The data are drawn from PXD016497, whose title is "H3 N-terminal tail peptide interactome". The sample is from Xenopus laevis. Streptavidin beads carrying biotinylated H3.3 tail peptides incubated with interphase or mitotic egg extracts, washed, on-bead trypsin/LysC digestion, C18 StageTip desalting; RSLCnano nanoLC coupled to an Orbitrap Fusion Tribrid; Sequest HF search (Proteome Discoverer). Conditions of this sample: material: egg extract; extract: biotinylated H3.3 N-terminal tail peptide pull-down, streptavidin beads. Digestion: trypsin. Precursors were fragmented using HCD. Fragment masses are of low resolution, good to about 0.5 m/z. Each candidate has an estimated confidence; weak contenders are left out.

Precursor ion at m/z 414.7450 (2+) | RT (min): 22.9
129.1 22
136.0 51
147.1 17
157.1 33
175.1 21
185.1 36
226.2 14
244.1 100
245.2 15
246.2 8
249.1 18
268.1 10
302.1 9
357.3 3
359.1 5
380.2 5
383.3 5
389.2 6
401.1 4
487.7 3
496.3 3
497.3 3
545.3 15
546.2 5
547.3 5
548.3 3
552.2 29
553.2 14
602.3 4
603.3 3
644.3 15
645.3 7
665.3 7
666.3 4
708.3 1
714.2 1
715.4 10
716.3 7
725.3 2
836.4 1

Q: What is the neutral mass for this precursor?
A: Mass (neutral) 827.475 Da, computed as (m/z − 1.00728) × 2.

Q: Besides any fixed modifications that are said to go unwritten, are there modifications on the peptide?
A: The answer is no.

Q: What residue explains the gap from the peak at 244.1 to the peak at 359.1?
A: gap=115.0; residue=aspartate (D); residue mass=115.0

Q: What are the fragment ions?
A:
- 129.1: y1-H2O
- 147.1: y1
- 157.1: a2
- 185.1: b2
- 226.2: y2-H2O
- 244.1: y2
- 359.1: y3
- 545.3: y5
- 546.2: y5 isotope
- 644.3: y6
- 645.3: y6 isotope
- 665.3: b7-NH3
- 666.3: b7-NH3 isotope
- 715.4: y7

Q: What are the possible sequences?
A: LAVSVDPK
Conf.: high

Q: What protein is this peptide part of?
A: Vigilin (hdlbp.S, A0A1L8G4G8), residues 1053 to 1060.

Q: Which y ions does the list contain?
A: y1, y2, y3, y5, y6 and y7.

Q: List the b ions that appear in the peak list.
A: b2.